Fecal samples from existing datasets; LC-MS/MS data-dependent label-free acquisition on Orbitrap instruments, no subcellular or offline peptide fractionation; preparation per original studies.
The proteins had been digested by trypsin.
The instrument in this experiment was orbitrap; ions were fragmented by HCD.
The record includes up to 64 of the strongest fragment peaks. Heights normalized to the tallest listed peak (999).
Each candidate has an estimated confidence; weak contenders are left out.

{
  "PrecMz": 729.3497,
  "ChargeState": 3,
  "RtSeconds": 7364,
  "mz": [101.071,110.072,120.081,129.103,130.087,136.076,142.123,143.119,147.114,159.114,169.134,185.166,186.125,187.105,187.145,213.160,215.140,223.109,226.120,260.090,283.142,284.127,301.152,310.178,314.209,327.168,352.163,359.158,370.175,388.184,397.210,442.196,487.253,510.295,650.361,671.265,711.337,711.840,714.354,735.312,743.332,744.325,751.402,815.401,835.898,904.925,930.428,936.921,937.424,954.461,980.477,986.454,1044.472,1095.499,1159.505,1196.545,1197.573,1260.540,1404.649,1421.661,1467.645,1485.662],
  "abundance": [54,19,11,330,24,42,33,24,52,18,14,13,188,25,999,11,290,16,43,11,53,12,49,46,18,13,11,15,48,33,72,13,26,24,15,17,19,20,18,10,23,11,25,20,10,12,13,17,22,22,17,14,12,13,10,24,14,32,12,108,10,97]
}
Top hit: TIVSDGKPQTDNDTGM(ox)ISYK
Confidence in the match: 99%
Could also be: none
Theoretical neutral mass: 2185.0209 Da; Intensity explained: 89%; Bond coverage: 14 of 19; Neutral mass: 2185.027 Da; Order not fixed by the main ion series: T1-I2, S4-D5, G6-K7, P8-Q9, G15-M16
Explained peaks: 101.071 is Imm-Q | 129.103 is y1-H2O | 130.087 is y1-NH3 | 136.076 is Imm-Y | 147.114 is y1 | 185.166 is internal IV-CO | 186.125 is internal GK | 187.145 is a2 | 213.160 is internal IV | 215.140 is b2 | 226.120 is internal PQ | 260.090 is internal SDG | 301.152 is internal DGK | 310.178 is y2 | 314.209 is b3 | 327.168 is internal PQT | 359.158 is internal VSDG | 388.184 is internal SDGK | 397.210 is y3 | 442.196 is internal PQTD | 510.295 is y4 | 671.265 is internal PQTDND | 711.337 is y13-CH4SO^2 | 711.840 is y13-CH4SO^2 isotope | 714.354 is y6 | 743.332 is y13^2 | 751.402 is y7-CH4SO | 815.401 is y7 | 835.898 is y15^2 | 904.925 is y17-CH4SO^2 | 930.428 is y8 | 936.921 is y17^2 | 937.424 is y17^2 isotope | 954.461 is y18-CH4SO^2 | 980.477 is y9-CH4SO | 986.454 is y18^2 | 1044.472 is y9 | 1095.499 is y10-CH4SO | 1159.505 is y10 | 1196.545 is y11-CH4SO | 1260.540 is y11 | 1421.661 is y13-CH4SO | 1467.645 is y13-H2O | 1485.662 is y13